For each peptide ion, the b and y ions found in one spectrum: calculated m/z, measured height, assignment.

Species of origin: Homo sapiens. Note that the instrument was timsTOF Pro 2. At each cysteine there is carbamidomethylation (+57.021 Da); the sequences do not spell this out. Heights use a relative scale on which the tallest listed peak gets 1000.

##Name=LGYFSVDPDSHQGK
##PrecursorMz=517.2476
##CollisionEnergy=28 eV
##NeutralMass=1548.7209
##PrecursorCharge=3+
334.176 <297> <b3+>, 384.685 <444> <y7++>, 442.199 <728> <y8++>, 491.733 <1000> <y9++>, 535.249 <481> <y10++>, 556.284 <239> <y5+>, 608.783 <557> <y11++>, 671.311 <414> <y6+>,
768.363 <661> <y7+>, 883.390 <159> <y8+>, 982.459 <96> <y9+>, 1069.491 <234> <y10+>

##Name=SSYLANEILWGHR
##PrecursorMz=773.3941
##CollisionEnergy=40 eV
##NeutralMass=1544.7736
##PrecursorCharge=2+
451.219 <410> <b4+>, 522.256 <367> <b5+>, 555.279 <819> <y4+>, 636.299 <512> <b6+>, 668.363 <668> <y5+>, 765.341 <952> <b7+>, 781.447 <861> <y6+>, 910.489 <1000> <y7+>,
1024.532 <530> <y8+>, 1095.569 <982> <y9+>, 1208.653 <60> <y10+>

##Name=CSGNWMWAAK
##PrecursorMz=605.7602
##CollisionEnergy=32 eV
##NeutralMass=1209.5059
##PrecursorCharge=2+
289.187 <585> <y3+>, 419.134 <430> <b4+>, 475.266 <762> <y4+>, 605.214 <875> <b5+>, 606.307 <508> <y5+>, 736.254 <394> <b6+>, 792.386 <1000> <y6+>, 906.429 <352> <y7+>,
922.333 <124> <b7+>, 963.451 <575> <y8+>, 1050.483 <259> <y9+>

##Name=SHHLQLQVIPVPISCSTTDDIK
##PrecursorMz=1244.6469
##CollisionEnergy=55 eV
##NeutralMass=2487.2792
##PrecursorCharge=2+
375.224 <1000> <y3+>, 475.241 <367> <b4+>, 591.298 <627> <y5+>, 603.300 <290> <b5+>, 692.346 <290> <y6+>, 716.384 <692> <b6+>, 844.442 <361> <b7+>, 943.511 <408> <b8+>,
1026.441 <302> <y9+>, 1056.595 <657> <b9+>, 1236.578 <444> <y11+>, 1252.716 <260> <b11+>

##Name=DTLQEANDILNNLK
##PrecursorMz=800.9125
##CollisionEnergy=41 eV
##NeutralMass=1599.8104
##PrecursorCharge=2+
330.166 <461> <b3+>, 374.240 <317> <y3+>, 458.225 <1000> <b4+>, 488.283 <644> <y4+>, 587.267 <404> <b5+>, 601.367 <697> <y5+>, 658.304 <356> <b6+>, 714.451 <500> <y6+>,
772.347 <380> <b7+>, 829.478 <327> <y7+>, 887.374 <486> <b8+>, 943.521 <519> <y8+>, 1000.458 <438> <b9+>, 1014.558 <375> <y9+>, 1143.600 <361> <y10+>, 1271.659 <351> <y11+>